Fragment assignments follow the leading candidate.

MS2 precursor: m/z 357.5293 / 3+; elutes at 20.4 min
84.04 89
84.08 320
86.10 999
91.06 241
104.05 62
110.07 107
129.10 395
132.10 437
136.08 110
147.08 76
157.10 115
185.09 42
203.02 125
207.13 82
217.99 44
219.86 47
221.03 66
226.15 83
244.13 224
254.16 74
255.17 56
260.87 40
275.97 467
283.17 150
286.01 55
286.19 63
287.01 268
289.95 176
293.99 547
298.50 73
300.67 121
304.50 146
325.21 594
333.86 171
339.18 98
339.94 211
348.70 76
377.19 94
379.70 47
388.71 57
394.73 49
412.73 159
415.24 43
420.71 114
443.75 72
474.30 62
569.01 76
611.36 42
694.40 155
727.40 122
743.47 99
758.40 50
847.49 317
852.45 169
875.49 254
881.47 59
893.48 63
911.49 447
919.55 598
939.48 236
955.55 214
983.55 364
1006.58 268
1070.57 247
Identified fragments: 84.08 is imm(K-NH3), 86.10 is imm(L/I), 104.05 is imm(M), 110.07 is imm(H), 132.10 is y1, 157.10 is b3(2+), 185.09 is b2, 377.19 is b6(2+), 379.70 is y6(2+), 420.71 is b7(2+), 443.75 is y7(2+), 474.30 is y4, 611.36 is y5, 694.40 is y6-CH4SO, 758.40 is y6, 875.49 is b8-CH4SO, 911.49 is a8, 919.55 is y8-CH4SO, 939.48 is b8, 983.55 is y8
Plausible peptides: {"SPKM[Oxidation]HRSVL": "very high"}
Error: -3.9 ppm; Share of listed intensity explained: 40%; Backbone bonds with an ion: 8 of 8; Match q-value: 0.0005; Protein: (E2-independent) E3 ubiquitin-conjugating enzyme FATS (C10orf90, Q96M02); Species: Homo sapiens; Order not fixed by the main ion series: none

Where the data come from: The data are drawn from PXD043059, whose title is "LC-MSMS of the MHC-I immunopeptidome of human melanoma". Sample origin: Homo sapiens. Conditions of this sample: extract: MHC class I immunoprecipitated peptides. Prep note: protease digestion skipped. What were the spectra measured on? orbitrap.